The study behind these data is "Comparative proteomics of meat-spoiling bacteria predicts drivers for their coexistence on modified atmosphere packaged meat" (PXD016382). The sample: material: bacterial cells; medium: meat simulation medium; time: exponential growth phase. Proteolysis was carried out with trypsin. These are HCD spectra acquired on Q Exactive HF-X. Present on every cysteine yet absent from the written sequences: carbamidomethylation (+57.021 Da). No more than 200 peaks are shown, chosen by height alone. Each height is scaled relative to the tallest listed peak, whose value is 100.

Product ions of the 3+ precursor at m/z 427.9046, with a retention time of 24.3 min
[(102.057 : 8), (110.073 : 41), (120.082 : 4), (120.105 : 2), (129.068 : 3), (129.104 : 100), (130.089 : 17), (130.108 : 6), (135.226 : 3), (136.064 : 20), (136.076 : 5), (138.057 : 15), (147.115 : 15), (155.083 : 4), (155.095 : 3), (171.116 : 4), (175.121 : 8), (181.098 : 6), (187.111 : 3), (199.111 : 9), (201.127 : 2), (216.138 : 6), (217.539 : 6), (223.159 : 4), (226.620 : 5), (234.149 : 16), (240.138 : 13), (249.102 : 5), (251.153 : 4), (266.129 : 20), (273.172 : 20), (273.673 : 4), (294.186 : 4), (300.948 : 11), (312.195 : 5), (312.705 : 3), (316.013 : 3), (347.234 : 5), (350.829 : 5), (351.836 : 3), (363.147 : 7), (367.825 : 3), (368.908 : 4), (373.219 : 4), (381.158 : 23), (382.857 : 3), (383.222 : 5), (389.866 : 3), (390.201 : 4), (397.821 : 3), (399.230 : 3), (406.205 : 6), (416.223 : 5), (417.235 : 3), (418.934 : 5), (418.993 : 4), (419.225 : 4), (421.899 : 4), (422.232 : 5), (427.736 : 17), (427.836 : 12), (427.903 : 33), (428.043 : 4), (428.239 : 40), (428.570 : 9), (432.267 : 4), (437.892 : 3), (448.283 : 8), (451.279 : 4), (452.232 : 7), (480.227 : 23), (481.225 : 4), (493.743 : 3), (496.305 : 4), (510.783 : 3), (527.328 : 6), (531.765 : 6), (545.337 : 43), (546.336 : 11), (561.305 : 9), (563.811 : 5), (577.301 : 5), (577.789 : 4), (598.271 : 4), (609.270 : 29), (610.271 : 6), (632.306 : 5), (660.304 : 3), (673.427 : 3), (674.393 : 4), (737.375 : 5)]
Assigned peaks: 147.115 y1; 234.149 y2; 347.234 y3; 448.283 y4; 545.337 y5; 273.172 y5^2; 673.427 y6; 451.279 y8^2; 266.129 b2; 381.158 b3; 480.227 b4; 609.270 b5; 737.375 b6; 129.104 y1-18; 130.089 y1-17; 216.138 y2-18; 527.328 y5-18; 563.811 y10-18^2; 249.102 b2-17; 363.147 b3-18; 452.232 a4; 421.899 precursor-18^3; 422.232 precursor-17^3; 427.903 precursor^3; 171.116 int(PT-28); 181.098 int(PT-18); 199.111 int(PT); 201.127 int(IS); 294.186 int(PTI-18); 312.195 int(PTI); 399.230 int(PTIS); 102.057 Imm-E; 110.073 Imm-H; 130.108 y1-18 M+1; 273.673 y5^2 M+1; 428.239 precursor^3 M+1; 428.570 precursor^3 M+2; 546.336 y5 M+1; 610.271 b5 M+1
Candidate: HQDVEKPTISK
Conf.: 99%
Alternatives: -
Calculated mass: 1280.6725 Da | Mass error: +15.2 ppm | Intensity explained: 67% | Bond coverage: 9 of 10 | Protein: MarR family transcriptional regulator (BTBSAS_10039, A0A1D2JW39) | Location: 56-66 | Observed mass: 1280.692 Da